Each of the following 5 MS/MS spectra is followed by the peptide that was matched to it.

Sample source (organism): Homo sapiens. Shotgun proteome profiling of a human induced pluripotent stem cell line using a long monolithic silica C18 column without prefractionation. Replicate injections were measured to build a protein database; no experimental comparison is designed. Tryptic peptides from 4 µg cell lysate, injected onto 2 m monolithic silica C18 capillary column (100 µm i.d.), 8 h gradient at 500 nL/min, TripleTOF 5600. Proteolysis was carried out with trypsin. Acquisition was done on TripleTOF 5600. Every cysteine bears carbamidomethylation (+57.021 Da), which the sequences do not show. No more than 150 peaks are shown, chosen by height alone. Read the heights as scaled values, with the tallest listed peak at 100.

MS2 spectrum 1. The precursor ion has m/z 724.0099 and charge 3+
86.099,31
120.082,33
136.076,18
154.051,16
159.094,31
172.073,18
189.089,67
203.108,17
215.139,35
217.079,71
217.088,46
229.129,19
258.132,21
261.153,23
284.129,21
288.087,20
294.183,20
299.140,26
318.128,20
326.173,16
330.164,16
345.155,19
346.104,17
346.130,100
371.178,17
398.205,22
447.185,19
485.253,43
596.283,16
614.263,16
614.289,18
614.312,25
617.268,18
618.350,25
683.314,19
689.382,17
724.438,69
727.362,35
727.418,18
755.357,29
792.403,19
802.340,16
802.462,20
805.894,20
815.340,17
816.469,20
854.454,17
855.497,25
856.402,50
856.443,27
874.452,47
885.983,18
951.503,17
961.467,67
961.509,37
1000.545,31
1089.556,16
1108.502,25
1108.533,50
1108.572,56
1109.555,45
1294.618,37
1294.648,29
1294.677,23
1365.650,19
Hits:
- SEEITTGSAWFSFLESHNK (very strong)
Theoretical neutral mass: 2169.0015 Da
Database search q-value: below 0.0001
Assignments:
Imm-L/I	86.099
Imm-F	120.082
Imm-W	159.094
a_2	189.089
IT internal	215.139
b_2	217.079
y_2	261.153
y_5-17^2	299.140
a_3	318.128
LES internal	330.164
SAW internal	345.155
b_3	346.130
y_3	398.205
y_4	485.253
y_5-18	596.283
y_5	614.289
y_6	727.362
y_13^2	755.357
y_14^2	805.894
y_15^2	856.402
y_7-18	856.443
y_7	874.452
y_8	961.467
y_9	1108.533
y_10	1294.618
y_11	1365.650

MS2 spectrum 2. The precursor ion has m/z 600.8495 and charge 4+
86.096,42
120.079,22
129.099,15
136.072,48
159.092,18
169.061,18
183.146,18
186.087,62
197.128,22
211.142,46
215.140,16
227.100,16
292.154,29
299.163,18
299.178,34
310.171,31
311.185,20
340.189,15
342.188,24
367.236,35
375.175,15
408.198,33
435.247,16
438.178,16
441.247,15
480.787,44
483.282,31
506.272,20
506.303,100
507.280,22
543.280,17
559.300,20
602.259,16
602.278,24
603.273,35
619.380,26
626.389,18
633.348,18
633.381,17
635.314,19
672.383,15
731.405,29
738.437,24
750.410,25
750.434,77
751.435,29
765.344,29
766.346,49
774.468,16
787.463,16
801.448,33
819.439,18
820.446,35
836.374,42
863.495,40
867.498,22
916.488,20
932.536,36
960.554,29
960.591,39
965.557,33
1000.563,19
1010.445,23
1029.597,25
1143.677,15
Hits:
- ANLLEIAPHLSAPLPIMLPVYK (strong)
Theoretical neutral mass: 2399.3651 Da
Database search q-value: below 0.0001
Assignments:
Imm-L/I	86.096
b_2-17	169.061
b_2	186.087
y_2	310.171
y_8^2	480.787
PHLSA internal	506.272
y_4	506.303
y_5	619.380
y_6	750.410
y_7	863.495
y_8	960.554

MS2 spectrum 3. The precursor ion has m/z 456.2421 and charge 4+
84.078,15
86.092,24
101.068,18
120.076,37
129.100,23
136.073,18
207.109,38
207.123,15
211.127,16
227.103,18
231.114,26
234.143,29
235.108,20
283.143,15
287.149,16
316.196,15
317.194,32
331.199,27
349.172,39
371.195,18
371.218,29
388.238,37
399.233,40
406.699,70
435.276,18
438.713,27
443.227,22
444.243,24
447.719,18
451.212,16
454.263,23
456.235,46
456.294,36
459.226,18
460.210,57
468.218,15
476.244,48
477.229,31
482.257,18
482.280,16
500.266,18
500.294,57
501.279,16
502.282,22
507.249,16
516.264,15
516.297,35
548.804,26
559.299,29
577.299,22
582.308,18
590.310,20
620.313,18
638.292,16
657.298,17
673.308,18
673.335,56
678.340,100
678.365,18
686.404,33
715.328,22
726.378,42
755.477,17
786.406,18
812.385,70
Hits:
- RLETPEPGQQGLQAAAR (strong)
Theoretical neutral mass: 1820.9493 Da
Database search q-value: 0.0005
Assignments:
y_3	317.194
y_4	388.238
b_3	399.233
b_4-18	482.280
y_10^2	500.266
b_4	500.294
y_5	516.297
y_11^2	548.804
y_7	686.404
b_6	726.378

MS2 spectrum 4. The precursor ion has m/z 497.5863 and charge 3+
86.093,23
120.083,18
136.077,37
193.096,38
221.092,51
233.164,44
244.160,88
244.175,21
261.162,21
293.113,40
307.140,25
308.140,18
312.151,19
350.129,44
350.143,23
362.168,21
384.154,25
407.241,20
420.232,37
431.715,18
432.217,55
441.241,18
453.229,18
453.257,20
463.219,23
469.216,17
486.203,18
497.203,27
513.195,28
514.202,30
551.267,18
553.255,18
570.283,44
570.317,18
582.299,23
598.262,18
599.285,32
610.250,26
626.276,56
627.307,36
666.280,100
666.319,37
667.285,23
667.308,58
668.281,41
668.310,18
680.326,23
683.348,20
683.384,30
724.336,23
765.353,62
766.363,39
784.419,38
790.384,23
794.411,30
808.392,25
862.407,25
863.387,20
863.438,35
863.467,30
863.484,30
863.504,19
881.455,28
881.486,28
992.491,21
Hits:
- LFGYEPTIYYPK (strong)
Theoretical neutral mass: 1489.7493 Da
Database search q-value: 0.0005
Assignments:
Imm-L/I	86.093
Imm-F	120.083
Imm-Y	136.077
a_2	233.164
b_2	261.162
y_7^2	441.241
FGYE internal	497.203
y_4-17	553.255
y_4	570.283
y_11-18^2	680.326
y_5	683.384
y_6	784.419
b_7-18	790.384
b_7	808.392
y_7-18	863.467
y_7	881.486
y_8-18	992.491

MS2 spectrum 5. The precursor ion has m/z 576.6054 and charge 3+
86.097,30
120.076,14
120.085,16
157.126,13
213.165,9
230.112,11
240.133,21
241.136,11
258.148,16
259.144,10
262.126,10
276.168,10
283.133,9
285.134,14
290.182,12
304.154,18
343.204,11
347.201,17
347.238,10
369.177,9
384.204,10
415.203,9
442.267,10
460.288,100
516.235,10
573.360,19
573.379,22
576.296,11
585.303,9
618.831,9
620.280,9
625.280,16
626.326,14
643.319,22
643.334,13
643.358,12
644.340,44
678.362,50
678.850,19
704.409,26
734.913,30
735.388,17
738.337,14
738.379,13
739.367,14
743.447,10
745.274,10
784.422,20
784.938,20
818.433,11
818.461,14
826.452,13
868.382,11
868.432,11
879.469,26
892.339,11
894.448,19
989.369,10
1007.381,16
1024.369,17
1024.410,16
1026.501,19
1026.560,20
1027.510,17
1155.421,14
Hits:
- LGTDESCFNMILATR (very strong)
Theoretical neutral mass: 1726.8018 Da
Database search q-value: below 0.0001
Assignments:
Imm-L/I	86.097
y_2-17	259.144
y_2	276.168
y_3	347.201
b_4-18	369.177
y_4	460.288
b_5	516.235
y_5	573.379
y_6	704.409
b_7-18	745.274
y_7	818.461
b_8-18	892.339
b_9-17	1007.381
b_9	1024.410